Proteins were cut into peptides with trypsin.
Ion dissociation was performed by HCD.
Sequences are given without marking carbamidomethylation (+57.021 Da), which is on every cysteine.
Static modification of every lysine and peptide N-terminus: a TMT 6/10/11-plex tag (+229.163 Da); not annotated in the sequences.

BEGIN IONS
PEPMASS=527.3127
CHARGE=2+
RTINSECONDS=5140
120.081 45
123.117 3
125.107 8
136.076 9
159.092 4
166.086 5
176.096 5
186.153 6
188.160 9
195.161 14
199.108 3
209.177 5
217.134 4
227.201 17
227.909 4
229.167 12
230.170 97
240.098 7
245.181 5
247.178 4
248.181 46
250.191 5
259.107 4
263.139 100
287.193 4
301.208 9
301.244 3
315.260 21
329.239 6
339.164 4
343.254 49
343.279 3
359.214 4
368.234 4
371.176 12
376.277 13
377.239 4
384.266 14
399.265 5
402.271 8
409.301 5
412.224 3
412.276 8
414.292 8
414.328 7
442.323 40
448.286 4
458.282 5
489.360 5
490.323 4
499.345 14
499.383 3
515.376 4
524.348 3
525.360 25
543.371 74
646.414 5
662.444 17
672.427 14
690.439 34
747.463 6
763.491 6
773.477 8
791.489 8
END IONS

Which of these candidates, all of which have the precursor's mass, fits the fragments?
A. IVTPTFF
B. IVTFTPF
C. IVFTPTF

B fits best.

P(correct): 98%
Fragment assignments:
120.081,immonium F
166.086,y(1)
199.108,int TP
230.170,cleaved tag
263.139,y(2)
315.260,a(1)
343.254,b(1)
414.328,a(2)
442.323,b(2)
515.376,a(3)
525.360,b(3)-H2O
543.371,b(3)
662.444,a(4)
672.427,b(4)-H2O
690.439,b(4)
763.491,a(5)
773.477,b(5)-H2O
791.489,b(5)